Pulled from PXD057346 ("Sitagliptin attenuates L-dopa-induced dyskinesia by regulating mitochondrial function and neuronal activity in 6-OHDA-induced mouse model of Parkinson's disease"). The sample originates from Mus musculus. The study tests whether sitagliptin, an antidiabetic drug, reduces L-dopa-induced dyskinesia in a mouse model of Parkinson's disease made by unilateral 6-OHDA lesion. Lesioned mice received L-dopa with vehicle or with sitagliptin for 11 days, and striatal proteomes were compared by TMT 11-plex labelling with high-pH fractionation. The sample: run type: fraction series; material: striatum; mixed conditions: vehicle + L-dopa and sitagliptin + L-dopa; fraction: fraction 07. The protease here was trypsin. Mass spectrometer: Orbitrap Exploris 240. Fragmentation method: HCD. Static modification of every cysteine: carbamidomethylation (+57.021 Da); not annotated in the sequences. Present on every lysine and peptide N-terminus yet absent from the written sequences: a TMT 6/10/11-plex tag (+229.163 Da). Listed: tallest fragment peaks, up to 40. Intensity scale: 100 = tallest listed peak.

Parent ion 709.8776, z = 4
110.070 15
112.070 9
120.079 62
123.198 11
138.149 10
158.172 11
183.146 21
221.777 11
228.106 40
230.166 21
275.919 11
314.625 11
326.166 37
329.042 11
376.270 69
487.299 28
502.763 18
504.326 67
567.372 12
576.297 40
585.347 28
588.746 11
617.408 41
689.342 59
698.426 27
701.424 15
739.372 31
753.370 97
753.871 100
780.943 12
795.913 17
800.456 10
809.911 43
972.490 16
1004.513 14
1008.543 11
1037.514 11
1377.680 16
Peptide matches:
1. INDRFEFPEQLPLDEFLQK - 99%
Modified residues: only the fixed ones
Calculated monoisotopic mass: 2835.5213 Da
Mass error: -14.1 ppm
Matched intensity: 69%
Backbone bonds with an ion: 10 of 18
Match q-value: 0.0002
Organism: Mus musculus
Neutral mass: 2835.481 Da
Order not fixed by the main ion series: I1-E6, P8-E9, P12-L13, E15-F16
Annotated peaks:
ion	m/z
b10 2+ 13C	753.871
b10 2+	753.370
y1	376.270
y2	504.326
imm(F)	120.079
b9 2+	689.342
b11 2+	809.911
y3	617.408
b7 2+	576.297
int(PLD)	326.166
y2-NH3	487.299
cleaved tag	230.166
b6 2+	502.763
b14 2+	972.490
b9	1377.680
b6	1004.513
y6	1008.543